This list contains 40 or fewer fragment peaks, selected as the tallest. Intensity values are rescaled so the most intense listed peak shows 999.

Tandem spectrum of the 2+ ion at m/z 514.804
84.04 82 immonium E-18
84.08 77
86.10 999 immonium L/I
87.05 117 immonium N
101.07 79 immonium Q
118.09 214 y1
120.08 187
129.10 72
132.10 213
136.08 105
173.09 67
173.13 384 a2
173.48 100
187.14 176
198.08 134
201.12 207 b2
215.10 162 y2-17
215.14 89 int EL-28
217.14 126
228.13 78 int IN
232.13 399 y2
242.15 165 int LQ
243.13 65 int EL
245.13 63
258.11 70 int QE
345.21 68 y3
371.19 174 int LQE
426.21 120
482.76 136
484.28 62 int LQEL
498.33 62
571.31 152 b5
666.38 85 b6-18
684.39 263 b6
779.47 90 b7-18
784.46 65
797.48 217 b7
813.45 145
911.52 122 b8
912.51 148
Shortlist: {"TVLQELINV": "99%"}
PTMs: none; Molecular formula: C46H81N11O15; Bond coverage: 5 of 8; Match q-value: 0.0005; Protein match: Kinesin-like protein KIF11 (KIF11, P52732); Residues the ladder does not order: T1-V2, L3-E5

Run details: Sample species: Homo sapiens. Recorded for this sample: run type: fraction series; strain: SK-N-MC expressing HLA-A*02:01; material: cells; health: Ewing sarcoma; treatment: interferon gamma; dose: 100 IU/mL; time: 24 h; extract: HLA class I peptides (bb7.2 immunoprecipitation); fraction: 6. Undigested sample; no protease applied. Recorded with HCD fragmentation (instrument: Orbitrap Fusion).